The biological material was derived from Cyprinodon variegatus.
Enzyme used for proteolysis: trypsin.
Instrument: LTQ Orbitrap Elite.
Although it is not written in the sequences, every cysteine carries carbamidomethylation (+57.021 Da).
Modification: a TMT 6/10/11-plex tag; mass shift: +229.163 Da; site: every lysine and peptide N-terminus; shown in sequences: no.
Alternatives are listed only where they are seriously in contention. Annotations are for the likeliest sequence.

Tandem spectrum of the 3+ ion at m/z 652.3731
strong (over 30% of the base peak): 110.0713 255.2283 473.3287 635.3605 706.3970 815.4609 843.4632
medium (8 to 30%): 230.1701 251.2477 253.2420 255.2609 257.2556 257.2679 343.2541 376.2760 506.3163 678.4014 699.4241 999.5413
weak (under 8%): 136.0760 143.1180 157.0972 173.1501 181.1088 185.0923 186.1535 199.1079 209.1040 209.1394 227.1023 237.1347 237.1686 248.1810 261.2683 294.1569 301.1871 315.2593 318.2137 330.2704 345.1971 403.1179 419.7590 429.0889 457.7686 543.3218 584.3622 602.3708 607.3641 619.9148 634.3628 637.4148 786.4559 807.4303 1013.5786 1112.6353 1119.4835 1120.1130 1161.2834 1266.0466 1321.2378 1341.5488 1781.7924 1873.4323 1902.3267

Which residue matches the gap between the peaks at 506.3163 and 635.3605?
Here the gap is 129.0442, a match for glutamate (E) with its residue mass of 129.0426.

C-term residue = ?
Lysine, symbol K.

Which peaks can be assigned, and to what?
y1 +K 376.28; y2 +P 473.33; y2^2 237.17; y3 +E 602.37; y4 +P 699.42; y5 +S 786.46; y8 +GIG 1013.58; b1 +I 343.25; b2 +Y 506.32; b3 +E 635.36; b4 +A 706.40; b5 +H 843.46; b7 +VG 999.54; b8 +I 1112.64; y3-H2O 584.36; a1 315.26; a3 607.36; a4 678.40; a5 815.46; int VG 157.10; int AH-CO 181.11; int SP 185.09; int PE-CO 199.11; int AH 209.10; int HV-CO 209.14; int PE 227.10; int HV 237.13; int HVG 294.16; H immonium 110.07; Y immonium 136.08; cleaved tag 230.17

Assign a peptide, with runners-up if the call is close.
{"IYEAHVGIGSPEPK": "99%"}